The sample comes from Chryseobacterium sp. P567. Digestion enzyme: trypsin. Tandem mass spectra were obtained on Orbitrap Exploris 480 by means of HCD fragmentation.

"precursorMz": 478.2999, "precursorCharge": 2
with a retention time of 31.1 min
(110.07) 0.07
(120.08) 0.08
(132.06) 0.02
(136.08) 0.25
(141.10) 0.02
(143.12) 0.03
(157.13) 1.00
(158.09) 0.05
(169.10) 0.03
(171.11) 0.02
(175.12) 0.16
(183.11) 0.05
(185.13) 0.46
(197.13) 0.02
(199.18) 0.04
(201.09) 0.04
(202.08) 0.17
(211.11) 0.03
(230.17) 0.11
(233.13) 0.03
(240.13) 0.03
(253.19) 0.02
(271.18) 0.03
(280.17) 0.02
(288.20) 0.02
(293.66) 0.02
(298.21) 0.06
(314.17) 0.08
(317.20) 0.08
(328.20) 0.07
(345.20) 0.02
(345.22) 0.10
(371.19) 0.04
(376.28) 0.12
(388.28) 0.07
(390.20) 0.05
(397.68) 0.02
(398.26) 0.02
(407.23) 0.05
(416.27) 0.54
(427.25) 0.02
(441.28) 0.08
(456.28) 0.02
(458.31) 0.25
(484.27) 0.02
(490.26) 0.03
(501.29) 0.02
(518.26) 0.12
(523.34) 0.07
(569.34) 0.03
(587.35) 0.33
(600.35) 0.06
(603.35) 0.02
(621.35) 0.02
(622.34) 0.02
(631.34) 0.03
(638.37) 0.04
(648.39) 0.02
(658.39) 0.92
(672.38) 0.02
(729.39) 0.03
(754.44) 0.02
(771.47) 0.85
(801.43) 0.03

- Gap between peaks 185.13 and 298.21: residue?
  Gap of 113.08 observed, consistent with residue mass 113.08 for leucine or isoleucine (L/I).

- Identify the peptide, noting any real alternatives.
  AIIAELGLR (confident)

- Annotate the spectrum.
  {"y1": 175.12, "y2": 288.20, "y3": 345.22, "y4": 458.31, "y5": 587.35, "y6": 658.39, "y7": 771.47, "b2": 185.13, "b3": 298.21, "y1-NH3": 158.09, "y2-NH3": 271.18, "y3-NH3": 328.20, "y4-NH3": 441.28, "y5-H2O": 569.34, "y7-NH3": 754.44, "a2": 157.13, "internal LG-CO": 143.12, "internal LG": 171.11, "internal AE": 201.09, "internal IAE": 314.17, "internal AELG": 371.19, "internal IIAE": 427.25}